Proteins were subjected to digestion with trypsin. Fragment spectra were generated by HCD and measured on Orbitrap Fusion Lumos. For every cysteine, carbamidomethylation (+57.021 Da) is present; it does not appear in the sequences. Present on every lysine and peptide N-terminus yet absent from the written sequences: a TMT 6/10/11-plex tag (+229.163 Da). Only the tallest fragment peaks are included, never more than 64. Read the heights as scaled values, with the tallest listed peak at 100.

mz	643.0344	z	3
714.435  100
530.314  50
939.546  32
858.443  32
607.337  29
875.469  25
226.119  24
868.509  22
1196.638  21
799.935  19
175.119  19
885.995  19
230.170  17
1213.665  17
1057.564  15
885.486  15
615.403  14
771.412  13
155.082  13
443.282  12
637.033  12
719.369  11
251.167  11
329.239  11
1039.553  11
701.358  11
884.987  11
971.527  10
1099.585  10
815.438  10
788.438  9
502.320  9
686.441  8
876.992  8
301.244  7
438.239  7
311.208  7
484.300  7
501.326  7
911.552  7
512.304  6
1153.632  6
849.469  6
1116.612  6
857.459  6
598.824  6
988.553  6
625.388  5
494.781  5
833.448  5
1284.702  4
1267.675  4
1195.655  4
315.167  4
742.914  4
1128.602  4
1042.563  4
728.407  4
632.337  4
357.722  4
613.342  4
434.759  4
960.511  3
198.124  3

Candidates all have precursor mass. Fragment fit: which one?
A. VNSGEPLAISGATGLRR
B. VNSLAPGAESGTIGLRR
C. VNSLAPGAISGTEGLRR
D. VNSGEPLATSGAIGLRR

C
How many b and y ions match? 9 for A, 18 for B, 21 for C and 9 for D.

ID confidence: confident
Annotation: 175.119 y1, 501.326 y4, 251.167 y4++, 788.438 y7, 875.469 y8, 438.239 y8++, 988.553 y9, 494.781 y9++, 1116.612 y11, 1213.665 y12, 607.337 y12++, 1284.702 y13, 742.914 y15++, 799.935 y16++, 329.239 b1, 443.282 b2, 530.314 b3, 714.435 b5, 868.509 b7, 939.546 b8, 876.992 b16++, 484.300 y4-NH3, 613.342 y5-NH3, 771.412 y7-NH3, 857.459 y8-H2O, 858.443 y8-NH3, 971.527 y9-NH3, 1042.563 y10-NH3, 1099.585 y11-NH3, 1195.655 y12-H2O, 1196.638 y12-NH3, 598.824 y12-NH3++, 1267.675 y13-NH3, 512.304 b3-H2O, 625.388 b4-H2O, 301.244 a1, 502.320 a3, 686.441 a5, 911.552 a8, 637.033 prec-H2O+++, 155.082 internal-PG, 226.119 internal-APG, 315.167 internal-NSL, 230.170 whole tag